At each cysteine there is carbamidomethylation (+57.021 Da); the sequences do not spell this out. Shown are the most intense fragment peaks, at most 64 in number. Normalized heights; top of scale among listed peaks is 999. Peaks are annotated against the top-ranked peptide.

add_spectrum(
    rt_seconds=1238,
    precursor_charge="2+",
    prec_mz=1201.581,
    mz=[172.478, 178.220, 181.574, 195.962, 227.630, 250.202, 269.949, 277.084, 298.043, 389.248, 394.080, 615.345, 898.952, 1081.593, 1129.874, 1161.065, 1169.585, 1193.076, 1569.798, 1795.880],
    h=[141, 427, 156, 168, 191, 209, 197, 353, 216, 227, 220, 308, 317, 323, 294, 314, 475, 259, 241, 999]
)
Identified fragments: 389.248: y3 +NKK, 615.345: y5 +PE, 1081.593: y10, 1569.798: y14, 1795.880: y16 +PE, 277.084: b2 +M[Oxidation]E, 1169.585: precursor-CH4SO++, 1193.076: precursor-NH3++
Potential peptides:
1. M[Oxidation]ETTKPESWNTPSGPKPENKK - highly likely
Formula: C103H164N28O36S
Matched intensity: 53%
Cleavages seen: 6 of 20
Protein match: TM2 domain containing protein+B7201 (Fjoh_0837, A5FLQ5)
Protein's organism: Flavobacterium johnsoniae
Measured neutral mass: 2401.147 Da
Stretches of unproven order: M1-E2, T3-K5, P6-E7, S8-T11, P12-K16, P17-E18, N19-K21

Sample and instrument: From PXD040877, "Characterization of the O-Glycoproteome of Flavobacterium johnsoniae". Sample: Flavobacterium johnsoniae UW101. Recorded for this sample: strain: UW101; material: soluble fraction; extract: SDS-PAGE gel bands, trypsin digest. Peptides were generated by digestion with trypsin. Instrument = Orbitrap Fusion Lumos.